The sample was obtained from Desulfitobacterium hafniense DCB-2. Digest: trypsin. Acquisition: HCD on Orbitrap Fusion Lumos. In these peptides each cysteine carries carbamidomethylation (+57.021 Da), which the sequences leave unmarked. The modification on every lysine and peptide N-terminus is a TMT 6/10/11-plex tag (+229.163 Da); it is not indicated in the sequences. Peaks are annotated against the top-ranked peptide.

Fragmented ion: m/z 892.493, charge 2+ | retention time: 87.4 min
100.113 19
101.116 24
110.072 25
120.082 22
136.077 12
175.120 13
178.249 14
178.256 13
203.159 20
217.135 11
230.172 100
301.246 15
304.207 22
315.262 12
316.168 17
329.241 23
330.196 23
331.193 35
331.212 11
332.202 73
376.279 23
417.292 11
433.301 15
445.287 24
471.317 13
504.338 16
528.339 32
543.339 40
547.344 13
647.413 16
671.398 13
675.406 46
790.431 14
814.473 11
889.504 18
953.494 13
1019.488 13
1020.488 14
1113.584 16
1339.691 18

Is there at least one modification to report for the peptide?
Nope.

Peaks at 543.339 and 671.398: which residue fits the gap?
The gap equals 128.059 and corresponds to glutamine (Q), which has a residue mass of 128.059.

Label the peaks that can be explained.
{"376.28": "y1", "504.34": "y3", "814.47": "y5", "1113.58": "y8", "329.24": "b1", "543.34": "b3", "671.40": "b4", "953.49": "b7-NH3", "301.25": "a1", "120.08": "immonium F", "136.08": "immonium Y", "230.17": "intact tag"}

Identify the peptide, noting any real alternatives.
VVDQPSDYFGAK, probability 98%

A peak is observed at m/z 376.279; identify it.
That peak, m/z 376.279, is y1: the last residue (K), charge 1+.